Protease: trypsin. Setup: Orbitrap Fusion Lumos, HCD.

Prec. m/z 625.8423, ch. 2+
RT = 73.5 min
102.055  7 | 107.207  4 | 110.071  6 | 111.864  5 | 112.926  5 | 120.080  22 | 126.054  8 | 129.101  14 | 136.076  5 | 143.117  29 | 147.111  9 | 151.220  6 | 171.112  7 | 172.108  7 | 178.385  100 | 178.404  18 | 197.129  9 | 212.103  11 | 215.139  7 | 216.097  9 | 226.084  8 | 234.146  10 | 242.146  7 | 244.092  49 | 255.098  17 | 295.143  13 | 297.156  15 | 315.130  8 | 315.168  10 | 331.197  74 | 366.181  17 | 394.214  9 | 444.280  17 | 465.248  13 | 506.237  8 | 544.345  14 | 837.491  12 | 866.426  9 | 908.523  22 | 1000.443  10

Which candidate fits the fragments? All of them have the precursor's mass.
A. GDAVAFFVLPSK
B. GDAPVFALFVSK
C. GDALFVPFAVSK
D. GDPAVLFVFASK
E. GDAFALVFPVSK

A; GDAVAFFVLPSK. Matching b and y ions: 7 for A, 3 for B, 3 for C, 2 for D and 3 for E.

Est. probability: 99%
Identified fragments: y1 (147.111), y2 (234.146), y3 (331.197), y4 (444.280), y7 (837.491), y8 (908.523), b3 (244.092), y1-H2O (129.101), b3-H2O (226.084), a3 (216.097), int(AFF) (366.181), int(FFV) (394.214), int(VAFF) (465.248), immonium F (120.080)